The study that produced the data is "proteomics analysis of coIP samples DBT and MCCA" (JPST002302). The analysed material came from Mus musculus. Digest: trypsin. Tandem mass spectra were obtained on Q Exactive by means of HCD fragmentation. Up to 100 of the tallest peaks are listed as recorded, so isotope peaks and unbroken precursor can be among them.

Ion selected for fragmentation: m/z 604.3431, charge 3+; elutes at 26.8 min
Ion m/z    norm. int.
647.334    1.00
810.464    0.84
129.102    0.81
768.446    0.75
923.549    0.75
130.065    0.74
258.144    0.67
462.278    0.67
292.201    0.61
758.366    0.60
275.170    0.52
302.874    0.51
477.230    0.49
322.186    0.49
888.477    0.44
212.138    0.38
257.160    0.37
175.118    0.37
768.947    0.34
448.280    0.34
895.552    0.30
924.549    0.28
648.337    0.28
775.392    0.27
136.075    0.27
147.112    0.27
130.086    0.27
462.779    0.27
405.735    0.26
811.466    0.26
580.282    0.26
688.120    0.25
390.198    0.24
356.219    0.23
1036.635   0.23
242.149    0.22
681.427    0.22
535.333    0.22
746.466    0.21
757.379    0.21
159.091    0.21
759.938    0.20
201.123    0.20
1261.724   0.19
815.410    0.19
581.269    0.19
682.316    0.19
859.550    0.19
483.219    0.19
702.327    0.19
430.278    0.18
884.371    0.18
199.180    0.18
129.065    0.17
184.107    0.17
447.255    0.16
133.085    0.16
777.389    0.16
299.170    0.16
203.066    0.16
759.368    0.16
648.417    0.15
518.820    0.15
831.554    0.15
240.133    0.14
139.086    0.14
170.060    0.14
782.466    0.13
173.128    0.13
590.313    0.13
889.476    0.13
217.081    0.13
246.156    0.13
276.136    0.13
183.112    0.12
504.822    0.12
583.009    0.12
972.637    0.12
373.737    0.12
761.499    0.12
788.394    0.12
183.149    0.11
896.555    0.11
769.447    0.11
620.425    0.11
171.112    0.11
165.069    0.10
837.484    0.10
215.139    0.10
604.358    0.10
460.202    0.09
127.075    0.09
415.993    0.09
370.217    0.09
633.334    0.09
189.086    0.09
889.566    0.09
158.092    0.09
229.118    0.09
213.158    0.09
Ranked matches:
1. M[Oxidation]KPRPIAILQGLSDQK (firm)
Calculated monoisotopic mass: 1810.0135 Da; Precursor error: -3.3 ppm; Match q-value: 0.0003; Species: Mus musculus; Precursor neutral mass: 1810.007 Da; Stretches of unproven order: M1-K2, P3-I6
Fragment ions:
y6 647.334
b7 810.464
y1-H2O 129.102
y14++ 768.446
b8 923.549
y2-NH3 258.144
b8++ 462.278
y7-NH3 758.366
y2 275.170
y4 477.230
y8 888.477
b2-CH4SO 212.138
y2-H2O 257.160
y14++ M+1 768.947
a8 895.552
b8 M+1 924.549
y6 M+1 648.337
y7 775.392
y1 147.112
y1-NH3 130.086
b8++ M+1 462.779
b7++ 405.735
b7 M+1 811.466
y3 390.198
b9 1036.635
int PRPIA 535.333
b7-CH4SO 746.466
y7-H2O 757.379
b8-CH4SO 859.550
int LQG 299.170
y7-NH3 M+1 759.368
int PRPIAI 648.417
b9++ 518.820
a7 782.466
y5 590.313
y8 M+1 889.476
b2 276.136
prec-CH4SO+++ 583.009
b9-CH4SO 972.637
a8 M+1 896.555
y14++ M+2 769.447
y4-NH3 460.202
b6++ 370.217